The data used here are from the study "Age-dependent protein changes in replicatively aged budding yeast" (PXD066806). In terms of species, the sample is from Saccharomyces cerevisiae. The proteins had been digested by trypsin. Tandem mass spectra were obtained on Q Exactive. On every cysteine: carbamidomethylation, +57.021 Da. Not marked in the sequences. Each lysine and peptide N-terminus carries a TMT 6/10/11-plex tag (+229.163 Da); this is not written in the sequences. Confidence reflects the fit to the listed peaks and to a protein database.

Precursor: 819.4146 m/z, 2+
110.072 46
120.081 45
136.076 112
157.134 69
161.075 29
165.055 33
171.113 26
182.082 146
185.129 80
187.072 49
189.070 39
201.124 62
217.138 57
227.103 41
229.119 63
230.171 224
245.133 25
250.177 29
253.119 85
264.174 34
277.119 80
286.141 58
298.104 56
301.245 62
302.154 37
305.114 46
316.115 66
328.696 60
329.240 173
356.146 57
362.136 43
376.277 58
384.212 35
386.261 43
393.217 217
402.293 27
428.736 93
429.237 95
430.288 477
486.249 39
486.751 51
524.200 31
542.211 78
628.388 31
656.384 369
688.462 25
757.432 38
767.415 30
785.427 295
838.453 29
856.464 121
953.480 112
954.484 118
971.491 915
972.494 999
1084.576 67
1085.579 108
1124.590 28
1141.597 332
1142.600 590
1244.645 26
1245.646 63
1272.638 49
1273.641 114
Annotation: 182.082 -> y1, 253.119 -> y2, 329.240 -> b1, 430.288 -> b2, 656.384 -> b4, 785.427 -> b5, 856.464 -> b6, 971.491 -> b7, 1084.576 -> b8, 1141.597 -> b9, 1272.638 -> b10, 767.415 -> b5-H2O, 838.453 -> b6-H2O, 953.480 -> b7-H2O, 301.245 -> a1, 402.293 -> a2, 628.388 -> a4, 757.432 -> a5, 1244.645 -> a10, 157.134 -> internal IA-CO, 161.075 -> internal GM-CO, 171.113 -> internal LG, 185.129 -> internal IA, 187.072 -> internal AD, 189.070 -> internal GM, 201.124 -> internal DL-CO, 217.138 -> internal MI-CO, 227.103 -> internal PE, 229.119 -> internal DL, 245.133 -> internal MI, 286.141 -> internal DLG, 298.104 -> internal EAD-H2O, 302.154 -> internal LGM, 316.115 -> internal EAD, 356.146 -> internal PEE, 542.211 -> internal PEEAD, 136.076 -> imm. Y, 230.171 -> tag ion, 954.484 -> b7-H2O isotope, 972.494 -> b7 isotope
Proposed peptide: VTPEEADLGMIAY
Confidence: secure
PTMs: only the fixed ones
Molecular formula: C70[13C]4H117N14[15N]O24S
Calculated mass: 1636.8221 Da
Precursor error: -4.6 ppm
Matched intensity: 74%
Bond coverage: 11 of 12
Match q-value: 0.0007
Measured neutral mass: 1636.815 Da